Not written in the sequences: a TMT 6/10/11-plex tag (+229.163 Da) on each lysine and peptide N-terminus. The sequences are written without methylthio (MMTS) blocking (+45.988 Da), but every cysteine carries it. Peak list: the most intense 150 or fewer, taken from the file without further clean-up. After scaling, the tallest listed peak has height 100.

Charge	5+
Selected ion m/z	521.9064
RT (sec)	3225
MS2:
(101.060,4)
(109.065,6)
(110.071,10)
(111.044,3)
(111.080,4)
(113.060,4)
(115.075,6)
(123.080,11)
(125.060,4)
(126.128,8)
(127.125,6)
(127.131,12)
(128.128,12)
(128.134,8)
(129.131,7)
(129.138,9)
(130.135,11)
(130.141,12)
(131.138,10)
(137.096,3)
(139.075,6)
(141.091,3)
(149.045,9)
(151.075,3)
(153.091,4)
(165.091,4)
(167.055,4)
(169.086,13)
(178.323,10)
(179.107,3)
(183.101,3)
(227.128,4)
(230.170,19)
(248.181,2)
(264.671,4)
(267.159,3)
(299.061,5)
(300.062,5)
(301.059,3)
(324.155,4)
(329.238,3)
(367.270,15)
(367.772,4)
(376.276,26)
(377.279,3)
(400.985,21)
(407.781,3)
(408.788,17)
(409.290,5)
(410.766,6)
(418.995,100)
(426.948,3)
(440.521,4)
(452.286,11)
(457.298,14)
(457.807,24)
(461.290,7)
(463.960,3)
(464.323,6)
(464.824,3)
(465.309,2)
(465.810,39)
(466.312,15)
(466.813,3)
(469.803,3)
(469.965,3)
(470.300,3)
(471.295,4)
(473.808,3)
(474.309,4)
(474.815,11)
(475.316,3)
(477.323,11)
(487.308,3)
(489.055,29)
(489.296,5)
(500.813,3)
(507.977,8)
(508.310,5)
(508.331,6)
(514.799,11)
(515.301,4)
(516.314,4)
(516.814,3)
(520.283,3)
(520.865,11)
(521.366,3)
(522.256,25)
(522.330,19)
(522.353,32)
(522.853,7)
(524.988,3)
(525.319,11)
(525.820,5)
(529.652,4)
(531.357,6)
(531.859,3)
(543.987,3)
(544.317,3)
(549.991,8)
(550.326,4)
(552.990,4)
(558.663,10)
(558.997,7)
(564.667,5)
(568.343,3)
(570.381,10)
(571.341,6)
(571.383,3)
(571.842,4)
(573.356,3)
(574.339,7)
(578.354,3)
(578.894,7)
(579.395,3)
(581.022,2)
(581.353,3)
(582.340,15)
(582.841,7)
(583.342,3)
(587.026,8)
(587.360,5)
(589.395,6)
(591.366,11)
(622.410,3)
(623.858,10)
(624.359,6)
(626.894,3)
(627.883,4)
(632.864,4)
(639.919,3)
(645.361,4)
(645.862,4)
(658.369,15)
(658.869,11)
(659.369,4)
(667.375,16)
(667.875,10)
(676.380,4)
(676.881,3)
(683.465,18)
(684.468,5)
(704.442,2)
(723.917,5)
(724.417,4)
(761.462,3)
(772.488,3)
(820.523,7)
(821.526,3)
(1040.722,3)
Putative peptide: VQLLHTQNTSLINT[Phospho]KK
Estimated probability: 0.95
Close rivals: none found
Formula: C104[13C]12H201N27[15N]3O34P; Mass error: -0.6 ppm; Matched intensity: 42%; Bonds covered: 14 of 15
Explained peaks:
110.071 → immonium H
126.128 → reporter ion
127.125 → reporter ion
127.131 → reporter ion
128.128 → reporter ion
128.134 → reporter ion
129.131 → reporter ion
129.138 → reporter ion
130.135 → reporter ion
130.141 → reporter ion
131.138 → reporter ion
230.170 → tag ion
329.238 → b(1)
367.270 → y(2)^2
367.772 → y(2)^2+i
376.276 → y(1)
377.279 → y(1)+i
408.788 → y(3)-98^2
409.290 → y(3)-98^2+i
410.766 → b(5)^2
452.286 → b(6)-18^2
457.298 → b(2)
461.290 → b(6)^2
465.810 → y(4)-98^2
466.312 → y(4)-98^2+i
466.813 → y(4)-98^2+2i
514.799 → y(4)^2
515.301 → y(4)^2+i
516.314 → b(7)-18^2
516.814 → b(7)-18^2+i
525.319 → b(7)^2
525.820 → b(7)^2+i
570.381 → b(3)
571.341 → y(5)^2
571.383 → b(3)+i
571.842 → y(5)^2+i
578.894 → y(6)-98^2
579.395 → y(6)-98^2+i
582.340 → b(8)^2
582.841 → b(8)^2+i
583.342 → b(8)^2+2i
622.410 → y(7)-98^2
623.858 → b(9)-18^2
624.359 → b(9)-18^2+i
627.883 → y(6)^2
632.864 → b(9)^2
667.375 → b(10)-18^2
667.875 → b(10)-18^2+i
676.380 → b(10)^2
676.881 → b(10)^2+i
683.465 → b(4)
684.468 → b(4)+i
723.917 → b(11)-18^2
724.417 → b(11)-18^2+i
820.523 → b(5)
821.526 → b(5)+i

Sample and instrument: Material from Mus musculus was analysed. The sample: strain: C57BL/6J; material: quadriceps muscle; extract: TiO2 phosphopeptide enrichment (acetyl-lysine flow-through); sex: male; mixed groups: young, aged, aged + Corylin, pooled reference. Protease for the digest: trypsin. Spectrometer: Orbitrap Fusion Lumos.